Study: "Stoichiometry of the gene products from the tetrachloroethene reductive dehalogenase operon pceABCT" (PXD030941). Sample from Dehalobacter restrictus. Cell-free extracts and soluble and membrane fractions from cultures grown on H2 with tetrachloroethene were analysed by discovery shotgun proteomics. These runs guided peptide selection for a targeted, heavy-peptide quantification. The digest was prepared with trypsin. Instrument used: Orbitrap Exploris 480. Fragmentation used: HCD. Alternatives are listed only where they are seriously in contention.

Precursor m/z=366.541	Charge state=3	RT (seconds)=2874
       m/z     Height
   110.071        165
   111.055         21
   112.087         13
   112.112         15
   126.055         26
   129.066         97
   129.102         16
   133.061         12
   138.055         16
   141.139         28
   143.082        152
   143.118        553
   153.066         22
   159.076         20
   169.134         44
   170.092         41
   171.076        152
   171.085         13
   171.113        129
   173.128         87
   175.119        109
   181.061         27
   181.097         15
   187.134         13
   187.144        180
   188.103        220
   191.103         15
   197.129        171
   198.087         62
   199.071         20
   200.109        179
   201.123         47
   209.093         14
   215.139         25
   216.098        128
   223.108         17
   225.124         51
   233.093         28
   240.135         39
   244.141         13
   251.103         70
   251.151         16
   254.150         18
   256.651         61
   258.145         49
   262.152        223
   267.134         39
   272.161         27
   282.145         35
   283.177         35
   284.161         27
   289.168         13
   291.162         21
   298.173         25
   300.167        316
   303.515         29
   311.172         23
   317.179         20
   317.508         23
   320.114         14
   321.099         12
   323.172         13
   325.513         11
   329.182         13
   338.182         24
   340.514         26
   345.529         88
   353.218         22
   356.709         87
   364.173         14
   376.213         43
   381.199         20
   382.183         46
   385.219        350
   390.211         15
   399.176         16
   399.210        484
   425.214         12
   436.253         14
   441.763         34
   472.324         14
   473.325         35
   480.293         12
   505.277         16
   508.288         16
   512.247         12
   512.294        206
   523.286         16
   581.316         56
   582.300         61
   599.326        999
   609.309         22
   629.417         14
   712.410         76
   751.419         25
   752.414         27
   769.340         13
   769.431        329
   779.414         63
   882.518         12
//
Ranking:
  NTLGISLHSR | 99%
Mods: none; Elemental formula: C46H80N16O15; Matched intensity: 78%; Bonds covered: 8 of 9; Protein: UbiD family decarboxylase (GQ588_10250, A0A857DJ56); Taxon: Dehalobacter restrictus; Precursor neutral mass: 1096.601 Da
Peak assignments: 599.326 y5, 143.118 internal LG-CO, 399.210 y3, 385.219 y7++, 769.431 y7, 300.167 y5++, 262.152 y2, 188.103 a2, 512.294 y4, 187.144 internal TL-CO, 200.109 y3++, 197.129 internal TL-H2O, 110.071 imm. H, 171.113 internal LG, 216.098 b2, 175.119 y1, 173.128 internal IS-CO, 356.709 y6++, 712.410 y6, 198.087 b2-H2O, 582.300 y5-NH3, 256.651 y4++, 581.316 y5-H2O, 258.145 internal GIS, 201.123 internal IS, 382.183 y3-NH3, 376.213 y7-H2O++, 240.135 internal GIS-H2O, 441.763 y8++, 272.161 internal TLG, 215.139 internal TL, 751.419 y7-H2O, 338.182 internal SLH, 311.172 b3-H2O, 291.162 y5-H2O++, 381.199 y3-H2O, 199.071 b2-NH3, 254.150 internal TLG-H2O, 251.151 internal LH, 191.103 y3-H2O++, 329.182 b3, 112.087 imm. R-NH3, 244.141 y2-H2O, 882.518 y8, 425.214 internal SLHS